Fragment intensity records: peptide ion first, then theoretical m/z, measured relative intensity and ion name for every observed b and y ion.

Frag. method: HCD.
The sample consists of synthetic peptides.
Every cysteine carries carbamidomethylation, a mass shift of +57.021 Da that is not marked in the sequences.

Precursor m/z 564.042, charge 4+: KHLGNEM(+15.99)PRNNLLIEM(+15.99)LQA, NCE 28
218.114 125 y2
331.198 58 y3
379.245 57 b3
413.697 58 b7 2+
436.547 127 b11 3+
474.242 122 b12 3+
511.937 86 b13 3+
549.631 84 b14 3+
592.646 87 b15 3+
641.657 42 b16 3+
654.317 999 b11 2+
679.352 130 b17 3+
679.352 130 b6
710.859 722 b12 2+
720.360 90 y6
767.401 819 b13 2+
787.905 92 y13 2+
823.943 390 b14 2+
888.465 231 b15 2+
961.982 211 b16 2+

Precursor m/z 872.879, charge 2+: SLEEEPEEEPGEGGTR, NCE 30
175.119 33 y1
201.123 245 b2
330.166 151 b3
333.188 20 y3
390.210 90 y4
459.209 150 b4
576.274 22 y6
579.257 193 y11 2+
588.251 71 b5
673.326 519 y7
685.304 17 b6
802.369 160 y8
931.412 127 y9
1060.454 56 y10
1157.507 999 y11
1286.550 116 y12
1415.592 75 y13
1544.635 24 y14

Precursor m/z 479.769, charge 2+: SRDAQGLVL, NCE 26
132.102 258 y1
231.170 272 y2
308.146 35 b6 2+
364.688 205 b7 2+
414.222 40 b8 2+
558.263 61 b5
615.284 230 b6
728.369 999 b7
827.437 392 b8

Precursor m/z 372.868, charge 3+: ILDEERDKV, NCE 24
118.086 17 y1
227.175 42 b2
246.181 19 y2
259.158 2 y4 2+
323.680 27 y5 2+
342.202 5 b3
361.208 3 y3
388.201 85 y6 2+
445.714 624 y7 2+
471.245 2 b4
502.256 999 y8 2+
517.309 13 y4
646.352 29 y5
775.394 40 y6
890.421 48 y7